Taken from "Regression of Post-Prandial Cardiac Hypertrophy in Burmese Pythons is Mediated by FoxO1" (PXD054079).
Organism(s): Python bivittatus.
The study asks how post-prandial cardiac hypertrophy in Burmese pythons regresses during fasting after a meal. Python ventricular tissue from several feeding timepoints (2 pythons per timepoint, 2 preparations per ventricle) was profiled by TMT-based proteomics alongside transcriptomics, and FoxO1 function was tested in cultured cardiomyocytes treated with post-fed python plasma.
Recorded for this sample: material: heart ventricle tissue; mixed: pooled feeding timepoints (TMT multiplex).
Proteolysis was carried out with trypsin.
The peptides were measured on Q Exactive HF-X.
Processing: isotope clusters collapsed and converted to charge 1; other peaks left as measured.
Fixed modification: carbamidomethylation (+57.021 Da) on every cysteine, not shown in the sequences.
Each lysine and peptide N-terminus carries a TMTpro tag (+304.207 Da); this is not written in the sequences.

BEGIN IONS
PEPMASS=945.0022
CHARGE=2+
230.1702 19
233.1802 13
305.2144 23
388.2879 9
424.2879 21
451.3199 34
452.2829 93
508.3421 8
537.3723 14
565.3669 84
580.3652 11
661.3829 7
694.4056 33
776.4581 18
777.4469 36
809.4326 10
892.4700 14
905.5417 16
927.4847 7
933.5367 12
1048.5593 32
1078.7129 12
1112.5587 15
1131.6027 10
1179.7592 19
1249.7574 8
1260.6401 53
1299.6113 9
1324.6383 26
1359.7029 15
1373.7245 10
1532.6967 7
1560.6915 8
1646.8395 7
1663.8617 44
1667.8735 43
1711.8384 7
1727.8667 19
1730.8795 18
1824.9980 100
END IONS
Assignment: FLPDGVM(ox)DNEK (very strong)
Mods: oxidation on M7
Chemical formula: C71[13C]14H135N15[15N]4O26S
Calculated mass: 1887.9897 Da
Error: +0.1 ppm
Matched intensity: 58%
Bonds covered: 8 of 10
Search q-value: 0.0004
Protein's organism: Python bivittatus
Order not fixed by the main ion series: P3-D4, G5-V6
Fragment annotation: 305.2144 tag ion; 424.2879 a1; 451.3199 y1; 452.2829 b1; 537.3723 a2; 565.3669 b2; 580.3652 y2; 694.4056 y3; 777.4469 b4; 809.4326 y4; 892.4700 y5-CH4SO; 905.5417 a6; 933.5367 b6; 1048.5593 y7-CH4SO; 1112.5587 y7; 1131.6027 b8-CH4SO; 1260.6401 y9-CH4SO; 1324.6383 y9; 1373.7245 y10-CH4SO